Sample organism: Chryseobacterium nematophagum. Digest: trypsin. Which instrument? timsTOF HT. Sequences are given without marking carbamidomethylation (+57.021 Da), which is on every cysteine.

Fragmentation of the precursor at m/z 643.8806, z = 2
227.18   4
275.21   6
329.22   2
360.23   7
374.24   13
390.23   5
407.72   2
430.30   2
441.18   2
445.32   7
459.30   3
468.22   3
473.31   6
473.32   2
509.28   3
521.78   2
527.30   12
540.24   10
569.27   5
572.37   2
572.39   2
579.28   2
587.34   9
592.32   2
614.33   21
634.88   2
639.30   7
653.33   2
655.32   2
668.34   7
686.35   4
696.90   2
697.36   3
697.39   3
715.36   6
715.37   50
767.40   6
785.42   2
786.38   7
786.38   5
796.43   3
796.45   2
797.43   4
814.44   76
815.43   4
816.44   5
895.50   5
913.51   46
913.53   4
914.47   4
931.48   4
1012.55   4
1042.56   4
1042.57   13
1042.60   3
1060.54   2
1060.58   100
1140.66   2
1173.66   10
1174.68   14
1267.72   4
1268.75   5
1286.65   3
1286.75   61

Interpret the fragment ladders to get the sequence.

Precursor m/z 643.8806, charge 2+, neutral mass 1285.747 Da.

y fragments, read from the C-terminus, starting with one water and one proton (19.018):
y2 275.21: +256.19 = tentatively K + K
y3 390.23: +115.02 = D
y4 527.30: +137.07 = H
y5 614.33: +87.03 = S
y6 715.37: +101.04 = T
y7 814.44: +99.07 = V
y8 913.51: +99.07 = V
y9 1060.58: +147.07 = F
y10 1173.66: +113.08 = L/I
Subtract the last y ion from the whole peptide (MH+): 113.09 = L/I

b series | from N-terminus | start H+ (1.007):
b2 227.18: +226.17 = tentatively L/I + L/I
b3 374.24: +147.06 = F
b4 473.31: +99.07 = V
b5 572.39: +99.08 = V
b(n) 1012.55: +440.16 = a gap of unknown composition
b(n) 1140.66: +128.11 = K
Remainder from the last b ion to MH+ minus water: 128.08 = K

This spectrum was matched to ILFVVTSHDKK, which has a computed mass of 1285.739 Da. The masses do not tell L from I, so that choice is not read from the ladders.

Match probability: 99%
Identified fragments: 227.18 b2 | 275.21 y2 | 360.23 int LFV | 374.24 b3 | 390.23 y3 | 407.72 y7^2 | 441.18 int TSHD | 445.32 a4 | 459.30 int LFVV | 468.22 int SHDK | 473.31 b4 | 509.28 y4-18 | 521.78 y9-18^2 | 527.30 y4 | 572.39 b5 | 587.34 y10^2 | 614.33 y5 | 634.88 precursor-18^2 | 697.36 y6-18 | 715.37 y6 | 796.43 y7-18 | 814.44 y7 | 895.50 y8-18 | 913.51 y8 | 1012.55 b9 | 1042.56 y9-18 | 1060.58 y9 | 1140.66 b10 | 1173.66 y10 | 1286.75 precursor